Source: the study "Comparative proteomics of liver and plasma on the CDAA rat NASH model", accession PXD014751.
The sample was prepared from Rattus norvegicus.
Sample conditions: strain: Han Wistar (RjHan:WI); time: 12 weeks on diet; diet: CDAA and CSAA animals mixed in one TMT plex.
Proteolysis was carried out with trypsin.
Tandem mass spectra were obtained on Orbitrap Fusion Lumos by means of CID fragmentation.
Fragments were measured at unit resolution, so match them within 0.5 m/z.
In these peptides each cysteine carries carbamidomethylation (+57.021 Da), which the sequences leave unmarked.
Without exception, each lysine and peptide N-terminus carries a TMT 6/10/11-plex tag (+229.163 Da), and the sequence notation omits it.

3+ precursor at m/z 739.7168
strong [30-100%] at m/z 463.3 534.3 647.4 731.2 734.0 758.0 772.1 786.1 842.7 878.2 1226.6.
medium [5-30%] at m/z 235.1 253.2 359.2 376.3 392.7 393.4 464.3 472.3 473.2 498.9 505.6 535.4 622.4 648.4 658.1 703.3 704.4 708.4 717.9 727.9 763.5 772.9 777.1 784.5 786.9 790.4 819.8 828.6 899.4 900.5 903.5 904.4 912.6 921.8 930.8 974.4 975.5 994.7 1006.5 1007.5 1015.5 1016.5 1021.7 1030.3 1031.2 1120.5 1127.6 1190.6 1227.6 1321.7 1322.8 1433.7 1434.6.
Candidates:
1) QTEDSLASEQDHLASK [high]
PTMs: only the fixed ones
Molecular formula: C87[13C]8H155N23[15N]2O35
Monoisotopic mass: 2216.1326 Da
Error: -1.8 ppm
Explained intensity: 69%
Species: Rattus norvegicus
Measured neutral mass: 2216.129 Da
Residues whose order the peaks leave open: T2-D4, S8-E9
Identified fragments:
- 376.3: y1
- 463.3: y2
- 534.3: y3
- 647.4: y4
- 784.5: y5
- 392.7: y5²⁺
- 899.4: y6
- 622.4: y9²⁺
- 658.1: y10²⁺
- 758.0: y12²⁺
- 930.8: y15²⁺
- 703.3: b4
- 790.4: b5
- 903.5: b6
- 974.4: b7
- 1190.6: b9
- 1433.7: b11
- 786.1: b12²⁺
- 842.7: b13²⁺
- 878.2: b14²⁺
- 359.2: y1-NH3
- 1226.6: y9-NH3
- 708.4: b11-H2O²⁺
- 912.6: b15-H2O²⁺
- 734.0: parent-H2O³⁺
- 464.3: y2 iso1
- 535.4: y3 iso1
- 648.4: y4 iso1
- 704.4: b4 iso1
- 904.4: b6 iso1
- 975.5: b7 iso1
- 1227.6: y9-NH3 iso1
- 1434.6: b11 iso1